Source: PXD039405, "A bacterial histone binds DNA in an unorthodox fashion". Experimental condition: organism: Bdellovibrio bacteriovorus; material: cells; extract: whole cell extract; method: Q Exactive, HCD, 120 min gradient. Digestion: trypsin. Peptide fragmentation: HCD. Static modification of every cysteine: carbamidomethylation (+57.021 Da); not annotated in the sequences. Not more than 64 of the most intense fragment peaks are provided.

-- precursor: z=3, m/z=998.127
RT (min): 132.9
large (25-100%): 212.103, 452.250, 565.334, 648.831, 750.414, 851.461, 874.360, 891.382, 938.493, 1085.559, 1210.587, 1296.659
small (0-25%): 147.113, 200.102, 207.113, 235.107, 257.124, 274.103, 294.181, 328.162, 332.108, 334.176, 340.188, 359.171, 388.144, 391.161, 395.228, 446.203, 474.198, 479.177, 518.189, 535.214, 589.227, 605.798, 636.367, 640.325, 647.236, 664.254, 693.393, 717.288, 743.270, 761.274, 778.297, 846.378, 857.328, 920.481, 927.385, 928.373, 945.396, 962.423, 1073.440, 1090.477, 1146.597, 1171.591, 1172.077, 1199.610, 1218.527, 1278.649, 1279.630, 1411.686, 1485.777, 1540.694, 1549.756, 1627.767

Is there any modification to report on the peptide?
Nope.

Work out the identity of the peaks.
147.113  y1
200.102  int(AQ)
207.113  int(FS-28)
212.103  int(PN)
235.107  int(FS)
257.124  int(QQ)
274.103  b3
294.181  y2
328.162  int(AQQ)
332.108  int(SED)
359.171  int(PNF)
388.144  b4
391.161  int(ENF)
395.228  y3
446.203  int(PNFS)
452.250  y4
474.198  int(DPNF)
479.177  int(FSED)
518.189  b5-17
535.214  b5
565.334  y5
636.367  y6
640.325  y13-17(2+)
647.236  b6-17
648.831  y13(2+)
664.254  b6
693.393  y7
750.414  y8
761.274  b7-17
778.297  b7
851.461  y9
874.360  b8-17
891.382  b8
920.481  y10-18
938.493  y10
945.396  b9-17
962.423  b9
1085.559  y11
1090.477  b10
1199.610  y12
1218.527  b11
1278.649  y13-18
1279.630  y13-17
1296.659  y13
1411.686  y14
1627.767  y16

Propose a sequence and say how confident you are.
SGENFENLAQQFSEDPNFSTGGALGTFK [0.99]

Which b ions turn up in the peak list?
b3, b4, b5, b6, b7, b8, b9, b10 and b11.

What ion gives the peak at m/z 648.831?
The signal at m/z 648.831 is annotated y13(2+): the last 13 residues (PNFSTGGALGTFK), charge 2+.

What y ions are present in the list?
y1, y2, y3, y4, y5, y6, y7, y8, y9, y10, y11, y12, y13, y14 and y16.

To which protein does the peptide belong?
Survival protein SurA (B9G79_00075, A0A1Z3NCZ6, Bdellovibrio bacteriovorus), residues 186 to 213.